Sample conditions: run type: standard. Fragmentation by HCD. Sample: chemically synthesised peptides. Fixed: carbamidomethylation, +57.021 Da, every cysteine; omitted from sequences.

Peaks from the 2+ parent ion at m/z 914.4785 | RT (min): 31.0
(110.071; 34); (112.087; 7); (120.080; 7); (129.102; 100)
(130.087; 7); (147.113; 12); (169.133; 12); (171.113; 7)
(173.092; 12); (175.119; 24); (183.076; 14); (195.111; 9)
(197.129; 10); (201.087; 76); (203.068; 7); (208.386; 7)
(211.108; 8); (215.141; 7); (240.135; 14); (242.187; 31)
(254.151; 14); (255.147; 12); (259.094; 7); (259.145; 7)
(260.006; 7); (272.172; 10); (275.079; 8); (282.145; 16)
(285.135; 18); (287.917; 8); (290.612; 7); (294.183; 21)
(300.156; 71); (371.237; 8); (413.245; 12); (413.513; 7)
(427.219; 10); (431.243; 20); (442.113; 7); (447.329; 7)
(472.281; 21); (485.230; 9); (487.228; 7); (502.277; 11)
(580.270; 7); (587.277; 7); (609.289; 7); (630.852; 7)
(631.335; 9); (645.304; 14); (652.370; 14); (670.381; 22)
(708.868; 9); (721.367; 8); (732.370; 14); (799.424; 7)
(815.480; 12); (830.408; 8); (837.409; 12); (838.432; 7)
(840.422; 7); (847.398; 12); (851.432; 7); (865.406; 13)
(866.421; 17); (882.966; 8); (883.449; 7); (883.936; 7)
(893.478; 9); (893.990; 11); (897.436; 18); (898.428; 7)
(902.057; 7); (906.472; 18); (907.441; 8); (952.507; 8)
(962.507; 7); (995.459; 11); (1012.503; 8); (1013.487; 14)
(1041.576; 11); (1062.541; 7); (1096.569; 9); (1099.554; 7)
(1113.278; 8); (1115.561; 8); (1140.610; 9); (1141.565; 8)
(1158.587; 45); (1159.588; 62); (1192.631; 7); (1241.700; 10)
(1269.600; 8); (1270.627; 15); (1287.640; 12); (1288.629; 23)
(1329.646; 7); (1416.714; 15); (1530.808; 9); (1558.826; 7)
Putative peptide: EAVLKEPTIDTEAHFK
Chance of being right: 99%
Formula: C82H130N20O27 | Calculated mass: 1826.9414 Da | Share of listed intensity explained: 45% | Measured neutral mass: 1826.942 Da | Residues whose order the peaks leave open: E1-A2, P7-I9, T11-E12
Fragment matches:
147.113,y1
294.183,y2
431.243,y3
502.277,y4
732.370,y6
847.398,y7
1158.587,y10
1287.640,y11
201.087,b2
300.156,b3
413.245,b4
670.381,b6
129.102,y1-H2O
130.087,y1-NH3
1141.565,y10-NH3
1269.600,y11-H2O
183.076,b2-H2O
282.145,b3-H2O
652.370,b6-H2O
173.092,a2
427.219,internal-PTID
110.071,imm H
120.080,imm F
1159.588,y10 13C